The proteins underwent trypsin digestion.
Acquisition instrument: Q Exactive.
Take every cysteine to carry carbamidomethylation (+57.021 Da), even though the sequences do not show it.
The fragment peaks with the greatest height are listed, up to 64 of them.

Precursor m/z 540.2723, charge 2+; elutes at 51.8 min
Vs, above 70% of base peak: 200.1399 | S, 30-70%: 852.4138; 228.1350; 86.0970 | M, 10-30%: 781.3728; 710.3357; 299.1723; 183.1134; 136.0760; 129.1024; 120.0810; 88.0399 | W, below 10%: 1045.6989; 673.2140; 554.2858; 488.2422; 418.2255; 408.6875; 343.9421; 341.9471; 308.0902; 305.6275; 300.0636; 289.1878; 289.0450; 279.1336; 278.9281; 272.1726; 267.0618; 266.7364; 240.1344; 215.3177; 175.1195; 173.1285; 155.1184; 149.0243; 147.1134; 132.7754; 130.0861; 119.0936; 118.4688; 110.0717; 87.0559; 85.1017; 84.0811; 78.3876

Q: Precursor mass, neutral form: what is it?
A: 1078.530 Da, where the mass equals 2 times (m/z − 1.00728).

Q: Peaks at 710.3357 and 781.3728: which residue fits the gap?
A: The separation is 71.0371, consistent with alanine (A) at residue mass 71.0371.

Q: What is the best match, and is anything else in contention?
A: NLAAYEEAAK
Estimated probability: 0.99

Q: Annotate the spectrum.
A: 200.1399 = a2, 852.4138 = y8, 86.0970 = L/I immonium, 228.1350 = b2, 781.3728 = y7, 129.1024 = y1-H2O, 299.1723 = b3, 136.0760 = Y immonium, 710.3357 = y6, 147.1134 = y1, 289.1878 = y3, 84.0811 = K-NH3 immonium, 418.2255 = y4, 130.0861 = y1-NH3, 87.0559 = a1

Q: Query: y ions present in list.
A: y1, y3, y4, y6, y7 and y8.